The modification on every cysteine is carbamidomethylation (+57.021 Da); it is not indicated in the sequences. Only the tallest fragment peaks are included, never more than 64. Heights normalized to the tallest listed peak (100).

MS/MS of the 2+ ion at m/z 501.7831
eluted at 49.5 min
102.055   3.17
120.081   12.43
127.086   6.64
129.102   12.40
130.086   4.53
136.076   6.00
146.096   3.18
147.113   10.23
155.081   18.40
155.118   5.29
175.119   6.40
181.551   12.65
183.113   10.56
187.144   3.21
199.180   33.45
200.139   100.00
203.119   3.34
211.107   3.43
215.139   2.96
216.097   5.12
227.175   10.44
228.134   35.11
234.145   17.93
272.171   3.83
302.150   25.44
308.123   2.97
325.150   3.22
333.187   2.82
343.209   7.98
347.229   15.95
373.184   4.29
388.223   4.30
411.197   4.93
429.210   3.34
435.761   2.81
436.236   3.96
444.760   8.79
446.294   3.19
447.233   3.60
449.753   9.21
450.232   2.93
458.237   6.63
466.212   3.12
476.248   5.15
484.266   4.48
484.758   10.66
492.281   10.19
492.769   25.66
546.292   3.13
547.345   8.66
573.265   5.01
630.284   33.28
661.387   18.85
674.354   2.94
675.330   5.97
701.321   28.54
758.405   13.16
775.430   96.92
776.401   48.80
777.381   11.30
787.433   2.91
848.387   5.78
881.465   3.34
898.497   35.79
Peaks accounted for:
129.102	y1-H2O
130.086	y1-NH3
147.113	y1
200.139	a2
211.107	b2-NH3
215.139	y4-NH3++
216.097	NT internal
228.134	b2
234.145	y2
325.150	b3-NH3
347.229	y3
388.223	y7++
429.210	NNTV internal
444.760	y8++
446.294	y4
547.345	y5
661.387	y6
758.405	y7-NH3
775.430	y7
Likeliest peptide: NLNNTVLSK
Confidence in the match: 99%
Molecular formula: C42H75N13O15; Monoisotopic mass: 1001.5506 Da; Matched intensity: 44%; Bonds covered: 8 of 8; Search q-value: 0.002; Protein: Bifunctional glutamate/proline--tRNA ligase (Eprs1, Q8CGC7); Neutral mass: 1001.552 Da; Peptide ends: one end was not made by the enzyme

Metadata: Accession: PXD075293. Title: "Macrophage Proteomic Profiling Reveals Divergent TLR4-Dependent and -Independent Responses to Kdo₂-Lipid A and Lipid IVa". The sample was taken from Mus musculus. Recorded for this sample: strain: immortalized bone-marrow-derived macrophages (iBMDM); material: cells; genotype: wild type; treatment: Pam3CSK4 priming then transfected Kdo2-lipid A (double stimulation); time: 6 h priming then 24 h transfection. Protein cleavage by trypsin. Mass spectrometer LTQ Orbitrap Elite, fragmentation HCD.